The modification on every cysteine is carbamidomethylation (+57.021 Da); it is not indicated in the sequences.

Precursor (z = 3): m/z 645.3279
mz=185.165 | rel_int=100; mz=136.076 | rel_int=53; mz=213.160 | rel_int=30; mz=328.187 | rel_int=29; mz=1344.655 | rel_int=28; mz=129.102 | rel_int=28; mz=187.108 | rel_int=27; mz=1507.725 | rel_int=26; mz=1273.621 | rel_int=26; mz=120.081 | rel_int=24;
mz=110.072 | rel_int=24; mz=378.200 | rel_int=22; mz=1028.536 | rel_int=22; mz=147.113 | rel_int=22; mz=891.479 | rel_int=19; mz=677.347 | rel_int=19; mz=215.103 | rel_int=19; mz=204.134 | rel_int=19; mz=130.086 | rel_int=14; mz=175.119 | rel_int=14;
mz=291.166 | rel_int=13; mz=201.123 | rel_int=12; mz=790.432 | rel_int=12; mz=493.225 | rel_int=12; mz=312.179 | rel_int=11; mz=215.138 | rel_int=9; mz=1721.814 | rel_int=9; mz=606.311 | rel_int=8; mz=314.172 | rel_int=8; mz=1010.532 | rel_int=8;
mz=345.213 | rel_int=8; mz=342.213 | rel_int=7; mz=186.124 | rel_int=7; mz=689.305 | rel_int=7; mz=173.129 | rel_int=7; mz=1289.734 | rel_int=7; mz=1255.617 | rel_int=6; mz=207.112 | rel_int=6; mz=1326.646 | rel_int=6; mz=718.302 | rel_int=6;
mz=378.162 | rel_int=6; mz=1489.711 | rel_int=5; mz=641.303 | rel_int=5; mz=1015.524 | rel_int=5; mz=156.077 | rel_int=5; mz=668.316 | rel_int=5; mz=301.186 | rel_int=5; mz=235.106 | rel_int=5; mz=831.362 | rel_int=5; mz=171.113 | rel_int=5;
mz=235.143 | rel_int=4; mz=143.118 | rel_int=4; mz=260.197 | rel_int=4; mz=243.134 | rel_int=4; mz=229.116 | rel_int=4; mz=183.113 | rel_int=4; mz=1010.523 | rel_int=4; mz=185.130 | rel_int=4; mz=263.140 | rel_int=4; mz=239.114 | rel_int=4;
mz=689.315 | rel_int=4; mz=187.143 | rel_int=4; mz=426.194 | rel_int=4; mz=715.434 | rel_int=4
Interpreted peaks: y1 +K at 147.11; y2 +G at 204.13; y3 +S at 291.17; y4 +S at 378.20; y5 +D at 493.23; y6 +L at 606.31; y7 +A at 677.35; y8 +I at 790.43; y9 +T at 891.48; y10 +H at 1028.54; y13 +GGM at 1273.62; y14 +A at 1344.66; y15 +Y at 1507.73; y17 +DV at 1721.81; b2 +IV at 213.16; b3 +D at 328.19; y1-H2O at 129.10; y1-NH3 at 130.09; y2-H2O at 186.12; y2-NH3 at 187.11; y10-H2O at 1010.52; y13-H2O at 1255.62; y14-H2O at 1326.65; y15-H2O at 1489.71; a2 at 185.17; IA internal at 185.13; TI-CO internal at 187.14; YA-CO internal at 207.11; VD internal at 215.10; TI internal at 215.14; YA internal at 235.11; VY-CO internal at 235.14; HT internal at 239.11; VY internal at 263.14; VDV internal at 314.17; immonium H at 110.07; immonium Y at 136.08
First choice: IVDVYAGGMHTIALDSSGK
Estimated confidence: 99%
Modifications: none
Error: +0.2 ppm
Explained intensity: 78%
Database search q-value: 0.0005

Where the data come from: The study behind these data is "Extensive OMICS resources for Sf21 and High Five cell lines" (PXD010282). Organisms in this study: Spodoptera frugiperda and Trichoplusia ni. Digest: trypsin. These are deconvoluted peaks, so an ion of higher charge, the precursor included, can appear at its 1+ m/z.